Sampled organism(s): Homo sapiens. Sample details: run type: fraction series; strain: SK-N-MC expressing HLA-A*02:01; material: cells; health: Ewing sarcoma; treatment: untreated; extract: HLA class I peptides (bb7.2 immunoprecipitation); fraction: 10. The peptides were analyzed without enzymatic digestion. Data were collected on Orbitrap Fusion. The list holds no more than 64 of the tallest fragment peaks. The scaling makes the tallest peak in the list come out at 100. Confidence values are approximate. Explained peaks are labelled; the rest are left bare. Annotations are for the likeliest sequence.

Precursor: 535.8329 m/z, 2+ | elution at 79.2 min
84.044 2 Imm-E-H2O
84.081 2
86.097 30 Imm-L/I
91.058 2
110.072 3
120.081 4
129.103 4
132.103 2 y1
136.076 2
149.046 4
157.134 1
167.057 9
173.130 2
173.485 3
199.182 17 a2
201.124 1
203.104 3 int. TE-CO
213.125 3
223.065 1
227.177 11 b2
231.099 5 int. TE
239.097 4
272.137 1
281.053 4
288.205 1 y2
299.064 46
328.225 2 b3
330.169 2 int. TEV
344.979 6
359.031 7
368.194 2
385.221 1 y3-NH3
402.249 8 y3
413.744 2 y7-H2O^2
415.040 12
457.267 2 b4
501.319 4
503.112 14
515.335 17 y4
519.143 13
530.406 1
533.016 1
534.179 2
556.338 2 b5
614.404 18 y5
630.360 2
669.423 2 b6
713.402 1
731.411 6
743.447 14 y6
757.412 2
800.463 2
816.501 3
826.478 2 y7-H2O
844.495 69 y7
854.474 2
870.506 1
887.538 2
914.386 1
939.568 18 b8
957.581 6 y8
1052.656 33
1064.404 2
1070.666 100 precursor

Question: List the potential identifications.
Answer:
  LLTEVLNRI, secure

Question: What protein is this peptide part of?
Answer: Exportin-6 (XPO6, Q96QU8), residues 453 to 461.

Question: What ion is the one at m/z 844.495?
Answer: m/z 844.495 is identified as y7, representing the last 7 residues (TEVLNRI), charge 1+.